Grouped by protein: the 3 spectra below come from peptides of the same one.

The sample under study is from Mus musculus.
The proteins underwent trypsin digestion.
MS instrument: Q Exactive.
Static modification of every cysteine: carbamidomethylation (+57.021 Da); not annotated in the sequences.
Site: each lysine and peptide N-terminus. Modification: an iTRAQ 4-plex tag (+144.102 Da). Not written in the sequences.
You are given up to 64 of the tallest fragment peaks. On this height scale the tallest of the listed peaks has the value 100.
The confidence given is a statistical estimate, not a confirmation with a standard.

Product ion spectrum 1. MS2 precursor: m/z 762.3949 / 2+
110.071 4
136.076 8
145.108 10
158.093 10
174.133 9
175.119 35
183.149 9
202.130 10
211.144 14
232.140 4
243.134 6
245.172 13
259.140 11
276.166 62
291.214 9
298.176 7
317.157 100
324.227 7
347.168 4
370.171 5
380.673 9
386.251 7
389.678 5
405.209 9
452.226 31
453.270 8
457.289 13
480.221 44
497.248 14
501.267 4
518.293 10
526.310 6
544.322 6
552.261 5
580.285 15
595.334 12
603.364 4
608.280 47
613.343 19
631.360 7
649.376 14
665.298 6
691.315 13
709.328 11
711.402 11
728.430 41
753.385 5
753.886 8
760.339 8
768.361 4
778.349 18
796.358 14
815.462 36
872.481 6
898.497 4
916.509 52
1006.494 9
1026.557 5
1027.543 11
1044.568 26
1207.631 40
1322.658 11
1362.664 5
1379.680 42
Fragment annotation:
- y1, 175.119
- y2, 276.166
- y3, 405.209
- y4, 518.293
- y6, 728.430
- y7, 815.462
- y8, 916.509
- y9, 1044.568
- y10, 1207.631
- y11, 1322.658
- b1, 202.130
- b2, 317.157
- b3, 480.221
- b4, 608.280
- b5, 709.328
- b6, 796.358
- b8, 1006.494
- y1-NH3, 158.093
- y2-NH3, 259.140
- y4-NH3, 501.267
- y6-NH3, 711.402
- y8-H2O, 898.497
- y9-H2O, 1026.557
- y9-NH3, 1027.543
- b5-H2O, 691.315
- b6-H2O, 778.349
- a1, 174.133
- a3, 452.226
- a4, 580.285
- a6, 768.361
- prec-H2O^2+, 753.385
- prec-NH3^2+, 753.886
- internal PL-CO, 183.149
- internal PL, 211.144
- internal LE, 243.134
- internal SPL, 298.176
- internal PLL, 324.227
- internal PLLE, 453.270
- immonium Y, 136.076
- tag ion, 145.108
Candidate peptides:
- GDYQTSPLLETR, very strong

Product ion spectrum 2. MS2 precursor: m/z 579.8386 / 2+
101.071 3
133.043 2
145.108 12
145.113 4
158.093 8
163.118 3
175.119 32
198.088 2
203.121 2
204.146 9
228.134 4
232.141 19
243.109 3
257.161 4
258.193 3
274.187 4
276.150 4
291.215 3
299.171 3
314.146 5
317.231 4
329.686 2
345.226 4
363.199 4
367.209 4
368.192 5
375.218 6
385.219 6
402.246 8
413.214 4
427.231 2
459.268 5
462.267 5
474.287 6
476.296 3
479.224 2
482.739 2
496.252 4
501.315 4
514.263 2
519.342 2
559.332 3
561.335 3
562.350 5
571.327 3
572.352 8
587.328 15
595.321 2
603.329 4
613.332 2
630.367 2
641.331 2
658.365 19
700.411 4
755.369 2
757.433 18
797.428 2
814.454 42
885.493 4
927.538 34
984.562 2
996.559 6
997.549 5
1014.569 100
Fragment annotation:
- y1, 175.119
- y2, 274.187
- y4, 501.315
- y5, 572.352
- y6, 700.411
- y8, 814.454
- y9, 927.538
- b1, 232.141
- b2, 345.226
- b3, 402.246
- b4, 459.268
- b5, 587.328
- b6, 658.365
- b7, 757.433
- b8, 885.493
- b9, 984.562
- y1-NH3, 158.093
- y2-NH3, 257.161
- y3-NH3, 385.219
- y8-NH3, 797.428
- a1, 204.146
- a2, 317.231
- a5, 559.332
- a6, 630.367
- prec-NH3^2+, 571.327
- internal VQ, 228.134
- internal GGQ, 243.109
- internal QAV, 299.171
- internal GGQA, 314.146
- internal QAVQ, 427.231
- immonium Q, 101.071
- tag ion, 145.108
Candidate peptides:
- SLGGQAVQVR, very strong

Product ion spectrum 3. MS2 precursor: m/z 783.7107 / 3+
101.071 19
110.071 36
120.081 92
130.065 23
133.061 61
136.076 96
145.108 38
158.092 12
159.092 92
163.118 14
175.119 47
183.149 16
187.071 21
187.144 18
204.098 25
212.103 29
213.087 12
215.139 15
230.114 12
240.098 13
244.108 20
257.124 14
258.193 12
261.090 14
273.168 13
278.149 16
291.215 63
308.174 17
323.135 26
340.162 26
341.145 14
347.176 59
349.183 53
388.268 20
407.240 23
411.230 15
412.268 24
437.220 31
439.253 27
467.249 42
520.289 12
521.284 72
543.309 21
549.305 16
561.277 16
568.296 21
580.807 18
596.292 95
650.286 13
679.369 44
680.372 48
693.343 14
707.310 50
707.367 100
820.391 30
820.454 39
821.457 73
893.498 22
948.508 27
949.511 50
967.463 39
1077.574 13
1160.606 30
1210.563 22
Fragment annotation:
- y1, 175.119
- y3, 349.183
- y5, 650.286
- y6, 707.310
- y7, 820.391
- y8, 967.463
- y10, 1210.563
- b1, 273.168
- b3, 467.249
- b4, 596.292
- b5, 693.343
- b5^2+, 347.176
- y1-NH3, 158.092
- b7-H2O^2+, 437.220
- b9-H2O^2+, 561.277
- a3, 439.253
- a4, 568.296
- immonium Q, 101.071
- immonium H, 110.071
- immonium F, 120.081
- immonium W, 159.092
- tag ion, 145.108
Candidate peptides:
- QGHEPPTFTGWFLGWDSSR, very strong

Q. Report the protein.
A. Scinderin (Scin, Q60604).

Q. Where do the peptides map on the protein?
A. SLGGQAVQVR (463-472), GDYQTSPLLETR (597-608), QGHEPPTFTGWFLGWDSSR (696-714).

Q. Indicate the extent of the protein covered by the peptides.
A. 41/715 residues (6%).